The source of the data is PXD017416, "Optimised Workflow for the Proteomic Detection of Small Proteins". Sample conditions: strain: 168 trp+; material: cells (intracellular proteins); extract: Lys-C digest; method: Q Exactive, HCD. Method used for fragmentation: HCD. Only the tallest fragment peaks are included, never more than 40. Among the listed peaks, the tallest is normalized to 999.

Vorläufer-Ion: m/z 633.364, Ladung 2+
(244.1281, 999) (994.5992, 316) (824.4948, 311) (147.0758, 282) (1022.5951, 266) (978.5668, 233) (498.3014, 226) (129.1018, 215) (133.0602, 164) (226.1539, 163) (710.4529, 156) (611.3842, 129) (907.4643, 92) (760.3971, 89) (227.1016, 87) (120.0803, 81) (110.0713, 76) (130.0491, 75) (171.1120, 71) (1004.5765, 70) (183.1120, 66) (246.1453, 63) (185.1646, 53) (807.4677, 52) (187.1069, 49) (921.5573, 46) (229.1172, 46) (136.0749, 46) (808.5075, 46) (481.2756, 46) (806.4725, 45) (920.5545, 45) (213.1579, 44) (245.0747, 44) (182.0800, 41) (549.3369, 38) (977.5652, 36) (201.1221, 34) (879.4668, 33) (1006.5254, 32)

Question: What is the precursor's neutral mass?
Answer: Neutral mass = 2 × (m/z − 1.00728) = 1264.713 Da.

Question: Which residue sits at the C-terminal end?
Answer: Q = glutamine.

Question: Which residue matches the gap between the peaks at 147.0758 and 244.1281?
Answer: Gap of 97.0523 observed, consistent with residue mass 97.0528 for proline (P).

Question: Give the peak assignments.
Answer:
* 130.0491 = y1-17
* 147.0758 = y1
* 185.1646 = int. IV-28
* 201.1221 = int. ID-28
* 213.1579 = int. IV
* 227.1016 = y2-17
* 229.1172 = int. ID
* 244.1281 = y2
* 481.2756 = b4-17
* 498.3014 = b4
* 611.3842 = b5
* 710.4529 = b6
* 807.4677 = b7-17
* 824.4948 = b7
* 994.5992 = a9
* 1004.5765 = b9-18
* 1022.5951 = b9

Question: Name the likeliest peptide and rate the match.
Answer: RLIDIVNPTPQ
Assignment confidence: confident, 99%

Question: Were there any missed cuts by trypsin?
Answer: 1: after R1.

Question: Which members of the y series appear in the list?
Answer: y1 and y2.

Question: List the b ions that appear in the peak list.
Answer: b4, b5, b6, b7 and b9.